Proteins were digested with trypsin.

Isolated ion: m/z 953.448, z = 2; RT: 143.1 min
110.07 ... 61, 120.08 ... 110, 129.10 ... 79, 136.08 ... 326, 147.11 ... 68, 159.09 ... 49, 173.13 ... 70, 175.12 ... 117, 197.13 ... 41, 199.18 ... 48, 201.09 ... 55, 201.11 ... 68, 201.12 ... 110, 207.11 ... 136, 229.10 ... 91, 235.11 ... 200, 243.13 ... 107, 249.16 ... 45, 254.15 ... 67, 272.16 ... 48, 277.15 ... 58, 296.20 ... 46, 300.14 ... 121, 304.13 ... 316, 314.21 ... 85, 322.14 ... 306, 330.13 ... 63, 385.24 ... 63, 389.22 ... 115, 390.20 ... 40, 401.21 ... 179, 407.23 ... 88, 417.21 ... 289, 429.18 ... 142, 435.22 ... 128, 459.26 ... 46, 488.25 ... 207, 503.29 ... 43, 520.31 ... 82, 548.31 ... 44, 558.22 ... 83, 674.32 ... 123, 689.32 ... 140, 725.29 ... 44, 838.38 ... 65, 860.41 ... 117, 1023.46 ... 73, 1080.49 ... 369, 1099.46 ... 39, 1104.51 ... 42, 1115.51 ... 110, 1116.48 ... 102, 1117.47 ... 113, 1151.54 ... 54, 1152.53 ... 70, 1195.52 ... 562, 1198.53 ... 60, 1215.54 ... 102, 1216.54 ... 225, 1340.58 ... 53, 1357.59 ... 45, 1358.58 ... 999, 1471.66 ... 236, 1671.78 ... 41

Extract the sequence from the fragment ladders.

The precursor, m/z 953.448 with charge state 2+, has neutral mass 1904.881 Da.

The y ions, taken from the C-terminus, build up from water plus a proton (19.018):
y1 175.12: +156.10 = R
y3 401.21: +226.09 = maybe E + P; order not shown
y4 488.25: +87.04 = S
y5 674.32: +186.07 = W
y6 860.41: +186.09 = W
y7 1023.46: +163.05 = Y
y8 1080.49: +57.03 = G
y9 1195.52: +115.03 = possibly D
y10 1358.58: +163.06 = Y
y11 1471.66: +113.08 = L/I
y13 1671.78: +200.12 = maybe L/I + S, or T + V; order not shown
Last y ion to MH+: 234.11 = maybe A + Y, or F + S, or H + P; order not shown

Series: b; read from: N-terminus; start: a proton (1.007):
b2 235.11: +234.10 = maybe A + Y, or F + S, or H + P; order not shown
b3 322.14: +87.03 = S
b4 435.22: +113.08 = L/I
b5 548.31: +113.09 = L/I

Combined: [234.10 Da]SLLY[115.03 Da]GYWWS[226.09 Da]R. These steps give only the mass of each gap. Leu and Ile weigh the same, so both are written L.

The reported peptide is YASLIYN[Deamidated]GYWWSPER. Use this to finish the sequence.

- YA: calculated 234.100, observed 234.10
- N[Deamidated]: calculated 115.027, observed 115.03
- PE: calculated 226.095, observed 226.09
Peptide mass: 1904.873 Da (calculated).

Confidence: very high, 99%
Annotated peaks: Imm-Y = 136.08, Imm-W = 159.09, internal-SL-CO = 173.13, y1 = 175.12, internal-SL = 201.12, a2 = 207.11, b2 = 235.11, internal-IY-CO = 249.16, internal-ASL-H2O = 254.15, internal-ASL = 272.16, internal-IY = 277.15, internal-SLI-H2O = 296.20, b3-H2O = 304.13, internal-SLI = 314.21, b3 = 322.14, internal-ASLI = 385.24, y3 = 401.21, a4 = 407.23, b4-H2O = 417.21, b4 = 435.22, y4 = 488.25, a5 = 520.31, b5 = 548.31, y5 = 674.32, y6 = 860.41, y7 = 1023.46, y8 = 1080.49, y9 = 1195.52, b10-NH3 = 1215.54, y10-H2O = 1340.58, y10 = 1358.58, y11 = 1471.66, y13 = 1671.78